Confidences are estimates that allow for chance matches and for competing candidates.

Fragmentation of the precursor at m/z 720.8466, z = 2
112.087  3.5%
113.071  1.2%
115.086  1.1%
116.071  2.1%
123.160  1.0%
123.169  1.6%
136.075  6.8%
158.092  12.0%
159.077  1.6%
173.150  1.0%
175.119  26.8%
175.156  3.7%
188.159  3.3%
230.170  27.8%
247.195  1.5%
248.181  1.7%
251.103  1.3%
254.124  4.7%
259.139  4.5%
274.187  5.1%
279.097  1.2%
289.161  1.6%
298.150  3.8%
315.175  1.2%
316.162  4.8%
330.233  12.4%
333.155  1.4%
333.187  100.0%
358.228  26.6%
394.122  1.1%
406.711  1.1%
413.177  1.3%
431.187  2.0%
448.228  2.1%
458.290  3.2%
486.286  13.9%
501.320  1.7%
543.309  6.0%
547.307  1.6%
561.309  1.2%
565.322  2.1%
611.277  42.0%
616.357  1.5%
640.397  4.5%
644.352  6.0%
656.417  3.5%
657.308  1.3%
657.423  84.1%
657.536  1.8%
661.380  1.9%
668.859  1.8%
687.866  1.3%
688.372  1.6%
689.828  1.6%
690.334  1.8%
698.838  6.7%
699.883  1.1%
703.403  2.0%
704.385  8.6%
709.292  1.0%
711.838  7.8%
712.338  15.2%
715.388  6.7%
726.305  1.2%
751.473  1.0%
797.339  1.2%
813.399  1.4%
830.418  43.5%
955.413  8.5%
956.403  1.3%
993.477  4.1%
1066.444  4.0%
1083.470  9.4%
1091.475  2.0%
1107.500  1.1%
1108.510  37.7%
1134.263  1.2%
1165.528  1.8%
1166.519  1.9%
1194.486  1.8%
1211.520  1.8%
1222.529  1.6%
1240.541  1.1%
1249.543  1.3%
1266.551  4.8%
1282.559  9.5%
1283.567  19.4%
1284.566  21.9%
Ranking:
#1 [TMT6plex]-QQGTADYDGTR: confident, 99%
Mods: a TMT 6/10/11-plex tag on the N-terminus
Elemental formula: C56[13C]4H94N17[15N]O23
Theoretical neutral mass: 1439.6844 Da
Error: -4.0 ppm
Cleavages seen: 10 of 10
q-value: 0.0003
Order not fixed by the main ion series: none
Explained peaks:
175.119 y1
333.187 y3
611.277 y5
726.305 y6
797.339 y7
955.413 y9
1083.470 y10
358.228 b1
486.286 b2
543.309 b3
644.352 b4
715.388 b5
830.418 b6
993.477 b7
1108.510 b8
1165.528 b9
158.092 y1-NH3
259.139 y2-NH3
315.175 y3-H2O
316.162 y3-NH3
431.187 y4-NH3
1066.444 y10-NH3
813.399 b6-NH3
1091.475 b8-NH3
1249.543 b10-NH3
330.233 a1
458.290 a2
616.357 a4
711.838 p-H2O(2+)
712.338 p-NH3(2+)
159.077 internal GT
251.103 internal DY-CO
279.097 internal DY
394.122 internal DYD
112.087 imm(R-NH3)
136.075 imm(Y)
230.170 cleaved tag

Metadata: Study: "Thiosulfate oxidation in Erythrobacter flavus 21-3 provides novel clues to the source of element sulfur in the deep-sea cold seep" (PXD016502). Sample: Qipengyuania flava. Sample conditions: strain: 21-3; genome: CP032228; material: cells; genotype: wild type; medium: 2216E marine broth in artificial seawater. Enzyme used for proteolysis: trypsin. Instrument used: Q Exactive Plus. Fragmentation used: HCD.